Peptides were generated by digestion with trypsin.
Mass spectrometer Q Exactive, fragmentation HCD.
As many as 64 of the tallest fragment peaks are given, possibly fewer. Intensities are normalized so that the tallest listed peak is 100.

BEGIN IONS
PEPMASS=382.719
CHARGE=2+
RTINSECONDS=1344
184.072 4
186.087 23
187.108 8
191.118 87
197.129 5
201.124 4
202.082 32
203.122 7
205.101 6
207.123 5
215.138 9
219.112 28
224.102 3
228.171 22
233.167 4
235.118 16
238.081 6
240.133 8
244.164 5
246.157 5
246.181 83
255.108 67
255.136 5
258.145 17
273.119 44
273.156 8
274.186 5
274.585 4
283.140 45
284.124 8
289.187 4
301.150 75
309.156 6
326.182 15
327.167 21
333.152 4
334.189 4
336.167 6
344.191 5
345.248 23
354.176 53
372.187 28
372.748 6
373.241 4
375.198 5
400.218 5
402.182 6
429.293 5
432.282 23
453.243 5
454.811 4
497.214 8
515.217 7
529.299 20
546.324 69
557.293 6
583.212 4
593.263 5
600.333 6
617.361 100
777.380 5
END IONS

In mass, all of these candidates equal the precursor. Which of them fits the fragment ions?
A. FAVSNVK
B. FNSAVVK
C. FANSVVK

C. The counts of b and y ions that match are 4 for A, 3 for B and 7 for C.

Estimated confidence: firm
Annotated peaks: 184.072 int(NS-H2O) | 186.087 int(AN) | 187.108 int(SV) | 191.118 a2+ | 202.082 int(NS) | 219.112 b2+ | 228.171 y2-H2O+ | 246.181 y2+ | 255.108 int(ANS-H2O) | 273.119 int(ANS) | 283.140 int(NSV-H2O) | 301.150 int(NSV) | 333.152 b3+ | 345.248 y3+ | 372.187 int(ANSV) | 400.218 int(NSVV) | 432.282 y4+ | 529.299 y5-NH3+ | 546.324 y5+ | 600.333 y6-NH3+ | 617.361 y6+